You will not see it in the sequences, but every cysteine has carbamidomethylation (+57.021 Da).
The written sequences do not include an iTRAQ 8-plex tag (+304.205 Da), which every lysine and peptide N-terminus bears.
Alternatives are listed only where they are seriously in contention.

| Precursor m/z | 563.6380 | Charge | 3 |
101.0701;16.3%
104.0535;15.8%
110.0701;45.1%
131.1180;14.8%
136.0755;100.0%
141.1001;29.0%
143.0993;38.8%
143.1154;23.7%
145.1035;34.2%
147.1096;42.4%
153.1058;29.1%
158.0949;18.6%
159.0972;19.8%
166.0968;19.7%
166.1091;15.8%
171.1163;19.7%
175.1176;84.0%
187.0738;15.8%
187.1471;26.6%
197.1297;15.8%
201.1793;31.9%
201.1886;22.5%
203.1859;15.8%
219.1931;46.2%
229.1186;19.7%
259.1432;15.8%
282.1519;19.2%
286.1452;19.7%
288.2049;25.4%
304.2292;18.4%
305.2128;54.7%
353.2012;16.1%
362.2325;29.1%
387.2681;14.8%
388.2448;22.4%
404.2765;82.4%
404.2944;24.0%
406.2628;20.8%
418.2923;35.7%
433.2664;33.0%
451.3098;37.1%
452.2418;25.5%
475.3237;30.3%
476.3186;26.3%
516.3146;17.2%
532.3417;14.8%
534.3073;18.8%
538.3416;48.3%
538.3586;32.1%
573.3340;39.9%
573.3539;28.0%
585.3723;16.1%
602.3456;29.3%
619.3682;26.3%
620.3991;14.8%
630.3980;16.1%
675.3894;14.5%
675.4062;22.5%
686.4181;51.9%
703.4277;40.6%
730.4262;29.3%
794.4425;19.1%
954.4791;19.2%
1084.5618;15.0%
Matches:
* M[+15.9949]ISGMYLGEIVR [0.95]
Modified residues: oxidation on M1; Calculated mass: 1687.8944 Da; Backbone bonds with an ion: 6 of 11; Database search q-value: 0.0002; Measured neutral mass: 1687.892 Da
Peaks accounted for: 104.0535 (imm(M)), 136.0755 (imm(Y)), 158.0949 (y1-NH3), 175.1176 (y1), 305.2128 (tag ion), 387.2681 (y3), 452.2418 (b1), 516.3146 (y4), 573.3340 (y5), 686.4181 (y6)

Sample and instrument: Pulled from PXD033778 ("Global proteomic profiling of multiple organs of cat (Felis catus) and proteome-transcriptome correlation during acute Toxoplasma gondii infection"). The sample analysed here came from Felis catus. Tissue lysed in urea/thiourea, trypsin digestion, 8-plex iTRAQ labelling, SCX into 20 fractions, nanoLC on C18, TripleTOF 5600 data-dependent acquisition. Sample details: time: 7 days post-infection. The protease used was trypsin. Spectra from TripleTOF 5600.